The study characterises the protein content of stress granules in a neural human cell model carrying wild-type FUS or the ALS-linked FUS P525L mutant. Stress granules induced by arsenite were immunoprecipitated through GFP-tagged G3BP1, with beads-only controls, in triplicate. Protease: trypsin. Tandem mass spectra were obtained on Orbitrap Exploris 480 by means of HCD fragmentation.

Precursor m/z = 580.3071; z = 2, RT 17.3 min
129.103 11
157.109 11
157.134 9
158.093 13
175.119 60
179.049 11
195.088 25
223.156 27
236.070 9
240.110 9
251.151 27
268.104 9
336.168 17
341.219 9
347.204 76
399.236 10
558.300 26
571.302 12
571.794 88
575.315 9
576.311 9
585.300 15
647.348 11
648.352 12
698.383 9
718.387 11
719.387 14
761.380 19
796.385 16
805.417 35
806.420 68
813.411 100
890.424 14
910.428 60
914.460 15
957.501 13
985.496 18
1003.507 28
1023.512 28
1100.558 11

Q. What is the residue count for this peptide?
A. Residue count: 10.

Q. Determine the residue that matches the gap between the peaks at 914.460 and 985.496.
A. The gap is 71.036, which matches alanine (A), residue mass 71.037.

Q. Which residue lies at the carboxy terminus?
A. Arginine, written R.

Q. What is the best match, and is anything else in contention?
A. RLEGELDTAR
Reliability: 99%

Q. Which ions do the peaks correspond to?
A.
  157.109 y_1-18
  158.093 y_1-17
  175.119 y_1
  347.204 y_3
  399.236 b_3
  571.302 precursor-18^2+
  571.794 precursor-17^2+
  575.315 y_5
  585.300 b_5
  698.383 b_6
  761.380 y_7
  796.385 b_7-17
  813.411 b_7
  890.424 y_8
  914.460 b_8
  957.501 a_9
  985.496 b_9
  1003.507 y_9

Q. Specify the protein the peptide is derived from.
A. Centrobin (CNTROB, Q8N137), residues 414 to 423.